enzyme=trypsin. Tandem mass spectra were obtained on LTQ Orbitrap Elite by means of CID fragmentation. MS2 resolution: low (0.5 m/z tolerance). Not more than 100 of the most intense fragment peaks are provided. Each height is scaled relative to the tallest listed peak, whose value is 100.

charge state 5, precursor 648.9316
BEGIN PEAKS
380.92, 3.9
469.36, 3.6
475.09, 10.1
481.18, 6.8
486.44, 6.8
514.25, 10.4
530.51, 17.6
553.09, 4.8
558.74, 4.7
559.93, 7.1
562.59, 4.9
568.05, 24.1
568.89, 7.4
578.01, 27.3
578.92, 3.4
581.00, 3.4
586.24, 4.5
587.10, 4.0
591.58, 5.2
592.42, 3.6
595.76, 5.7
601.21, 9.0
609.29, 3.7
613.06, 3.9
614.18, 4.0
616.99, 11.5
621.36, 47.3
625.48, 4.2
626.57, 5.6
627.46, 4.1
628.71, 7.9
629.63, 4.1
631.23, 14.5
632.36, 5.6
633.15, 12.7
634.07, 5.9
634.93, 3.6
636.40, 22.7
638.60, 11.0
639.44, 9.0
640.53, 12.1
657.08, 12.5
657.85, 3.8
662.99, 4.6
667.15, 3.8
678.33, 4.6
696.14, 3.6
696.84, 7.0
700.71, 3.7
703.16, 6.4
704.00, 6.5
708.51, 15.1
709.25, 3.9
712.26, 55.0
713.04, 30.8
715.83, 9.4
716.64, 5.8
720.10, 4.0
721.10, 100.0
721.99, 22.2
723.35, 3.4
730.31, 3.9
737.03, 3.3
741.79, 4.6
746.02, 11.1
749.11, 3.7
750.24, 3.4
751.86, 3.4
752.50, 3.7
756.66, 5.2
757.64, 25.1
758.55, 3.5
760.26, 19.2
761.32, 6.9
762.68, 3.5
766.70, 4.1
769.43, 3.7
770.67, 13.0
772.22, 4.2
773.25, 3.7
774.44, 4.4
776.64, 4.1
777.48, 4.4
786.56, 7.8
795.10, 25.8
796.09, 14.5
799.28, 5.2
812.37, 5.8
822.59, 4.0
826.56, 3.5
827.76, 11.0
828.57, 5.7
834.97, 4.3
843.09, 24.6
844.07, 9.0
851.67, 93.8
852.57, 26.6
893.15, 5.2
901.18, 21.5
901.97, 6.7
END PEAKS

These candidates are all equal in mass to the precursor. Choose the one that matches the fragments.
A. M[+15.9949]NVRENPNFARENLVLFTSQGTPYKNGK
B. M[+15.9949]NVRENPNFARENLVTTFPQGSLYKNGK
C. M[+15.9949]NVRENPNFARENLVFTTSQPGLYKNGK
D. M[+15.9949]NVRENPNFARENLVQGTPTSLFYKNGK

The answer is D, M[+15.9949]NVRENPNFARENLVQGTPTSLFYKNGK. Matched b and y ions per candidate: 24 for A, 23 for B, 23 for C and 28 for D.

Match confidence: 99%
Fragment matches: y5 609.29; y10(2+) 578.01; y13(2+) 721.10; y14(2+) 770.67; y14(3+) 514.25; y20(3+) 757.64; b6 760.26; b13(2+) 795.10; b14(2+) 851.67; b15(2+) 901.18; b15(3+) 601.21; b6 13C 761.32